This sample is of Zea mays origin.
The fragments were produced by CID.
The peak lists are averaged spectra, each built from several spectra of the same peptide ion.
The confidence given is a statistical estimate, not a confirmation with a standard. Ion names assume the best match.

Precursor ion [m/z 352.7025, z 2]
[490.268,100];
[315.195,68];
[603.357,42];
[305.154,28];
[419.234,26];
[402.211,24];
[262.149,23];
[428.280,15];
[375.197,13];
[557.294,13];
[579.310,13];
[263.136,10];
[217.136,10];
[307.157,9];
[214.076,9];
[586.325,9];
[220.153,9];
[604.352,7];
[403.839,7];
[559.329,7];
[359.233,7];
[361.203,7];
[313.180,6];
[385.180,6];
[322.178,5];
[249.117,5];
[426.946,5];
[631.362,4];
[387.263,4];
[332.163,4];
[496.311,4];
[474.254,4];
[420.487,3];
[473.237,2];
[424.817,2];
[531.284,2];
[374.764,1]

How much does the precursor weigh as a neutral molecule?
It comes to 703.390 Da, via (m/z − 1.00728) × 2.

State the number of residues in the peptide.
Number of residues: 7.

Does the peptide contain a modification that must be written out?
The answer is no.

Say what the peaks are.
419.234 -> y4, 603.357 -> y6, 490.268 -> b5, 375.197 -> int AFGV, 604.352 -> y6 isotope

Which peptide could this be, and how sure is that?
TIAFGVP
Probability correct: 0.95
Other possibilities: none in contention

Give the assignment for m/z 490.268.
m/z 490.268 is labelled b5, which refers to the first 5 residues (TIAFG), charge 1+.